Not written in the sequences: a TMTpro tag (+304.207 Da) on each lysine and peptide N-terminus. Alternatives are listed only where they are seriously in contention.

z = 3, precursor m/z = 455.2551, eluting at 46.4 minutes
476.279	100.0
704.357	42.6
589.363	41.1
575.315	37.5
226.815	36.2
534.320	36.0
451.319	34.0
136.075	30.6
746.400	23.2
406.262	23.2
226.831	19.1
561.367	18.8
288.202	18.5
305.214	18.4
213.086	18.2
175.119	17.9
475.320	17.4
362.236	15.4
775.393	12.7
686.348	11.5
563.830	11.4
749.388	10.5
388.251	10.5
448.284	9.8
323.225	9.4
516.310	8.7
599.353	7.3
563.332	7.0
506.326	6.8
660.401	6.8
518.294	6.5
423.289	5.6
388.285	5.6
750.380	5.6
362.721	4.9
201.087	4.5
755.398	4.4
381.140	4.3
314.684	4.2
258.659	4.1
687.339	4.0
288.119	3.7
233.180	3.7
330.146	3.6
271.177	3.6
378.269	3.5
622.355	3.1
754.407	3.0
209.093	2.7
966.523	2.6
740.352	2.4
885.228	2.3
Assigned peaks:
ion	m/z
y1	175.119
y2	288.202
y4	518.294
y5	575.315
y6	704.357
y7	775.393
b1	362.236
b2	476.279
b3	589.363
b4	660.401
y2-NH3	271.177
y6-H2O	686.348
a2	448.284
a3	561.367
int(AE)	201.087
int(EGT)	288.119
whole tag	305.214
Peptide candidates:
  GNIAEGTELR, 0.99
Elemental formula: C51[13C]7H99N15[15N]2O20
Error: +0.5 ppm
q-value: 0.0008
Protein match: LysM domain-containing protein (Bd0063, Q6MRL4)
Organism: Bdellovibrio bacteriovorus
Residues whose order the peaks leave open: T7-E8

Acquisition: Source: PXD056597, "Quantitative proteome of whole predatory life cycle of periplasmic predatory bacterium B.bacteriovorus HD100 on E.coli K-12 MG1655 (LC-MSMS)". The sample under study is from Bdellovibrio bacteriovorus HD100. The proteins were cleaved with trypsin. Acquisition was done on Orbitrap Fusion Lumos.